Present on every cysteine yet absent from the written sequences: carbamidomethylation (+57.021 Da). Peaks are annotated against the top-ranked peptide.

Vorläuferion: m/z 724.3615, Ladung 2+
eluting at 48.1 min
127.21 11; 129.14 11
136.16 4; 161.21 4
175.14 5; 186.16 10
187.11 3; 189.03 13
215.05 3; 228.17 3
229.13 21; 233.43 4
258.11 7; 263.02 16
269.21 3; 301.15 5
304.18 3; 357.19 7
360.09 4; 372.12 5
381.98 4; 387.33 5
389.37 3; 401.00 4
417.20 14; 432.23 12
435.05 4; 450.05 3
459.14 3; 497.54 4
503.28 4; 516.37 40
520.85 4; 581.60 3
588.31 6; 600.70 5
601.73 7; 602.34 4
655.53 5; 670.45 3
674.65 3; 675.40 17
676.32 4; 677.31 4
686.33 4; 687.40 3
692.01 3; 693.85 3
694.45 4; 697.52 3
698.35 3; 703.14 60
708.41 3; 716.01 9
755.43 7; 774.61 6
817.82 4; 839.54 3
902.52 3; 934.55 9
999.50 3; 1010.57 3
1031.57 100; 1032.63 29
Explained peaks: y1 at 175.14, y4 at 432.23, y6 at 588.31, y7 at 675.40, y9 at 934.55, y10 at 1031.57, y10 2+ at 516.37, b2 at 189.03, b4 at 417.20, y3-H2O at 357.19, b3-H2O at 228.17, b7-H2O at 755.43, b10-NH3 at 999.50, y7 isotope at 676.32, y10 isotope at 1032.63
Best hit: GMGK[Carbamyl]PCVSGVGSIR (prob. 0.90)
Formula: C58H102N20O19S2 | Calculated mass: 1446.7072 Da | Precursor error: +0.9 ppm | Cleavages seen: 7 of 13 | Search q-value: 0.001 | Residues the ladder does not order: G1-M2, G3-K4, C6-V7, G9-V10, G11-I13

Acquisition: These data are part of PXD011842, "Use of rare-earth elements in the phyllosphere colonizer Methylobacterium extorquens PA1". The biological material was derived from Methylorubrum extorquens PA1. The digesting enzyme was trypsin. Spectra were recorded on Orbitrap Fusion using HCD fragmentation. MS2 resolution: low (0.5 m/z tolerance).